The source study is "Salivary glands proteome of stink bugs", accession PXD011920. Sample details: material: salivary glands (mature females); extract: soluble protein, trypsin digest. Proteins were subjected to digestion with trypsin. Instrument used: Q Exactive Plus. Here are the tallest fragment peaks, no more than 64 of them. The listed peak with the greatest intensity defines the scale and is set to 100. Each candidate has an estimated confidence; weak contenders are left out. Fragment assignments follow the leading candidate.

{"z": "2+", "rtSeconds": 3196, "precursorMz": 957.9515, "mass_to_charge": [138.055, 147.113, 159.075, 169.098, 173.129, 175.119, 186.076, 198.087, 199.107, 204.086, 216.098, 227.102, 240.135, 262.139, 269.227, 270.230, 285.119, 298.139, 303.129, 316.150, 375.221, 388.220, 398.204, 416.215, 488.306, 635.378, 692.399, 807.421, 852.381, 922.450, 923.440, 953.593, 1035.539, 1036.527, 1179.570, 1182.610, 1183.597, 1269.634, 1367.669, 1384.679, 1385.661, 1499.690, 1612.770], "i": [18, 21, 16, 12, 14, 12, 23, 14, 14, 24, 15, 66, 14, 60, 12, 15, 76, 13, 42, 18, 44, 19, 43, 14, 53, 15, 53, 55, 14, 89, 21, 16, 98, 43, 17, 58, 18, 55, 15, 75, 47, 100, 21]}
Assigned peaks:
147.113: y1 +K
262.139: y2 +D
375.221: y3 +L
488.306: y4 +L
635.378: y5 +F
692.399: y6 +G
807.421: y7 +D
922.450: y8 +D
1035.539: y9 +L
1182.610: y10 +F
1269.634: y11 +S
1384.679: y12 +D
1499.690: y13 +D
1612.770: y14 +L
159.075: b2 +TG
216.098: b3 +G
303.129: b4 +S
416.215: b5 +L
198.087: b3-18
285.119: b4-18
398.204: b5-18
388.220: a5
298.139: int(SLD-18)
316.150: int(SLD)
Likeliest peptide: TGGSLDDSFLDDGFLLDK [almost certain, 99%]
Modifications: none; Error: -0.5 ppm; Matched intensity: 72%; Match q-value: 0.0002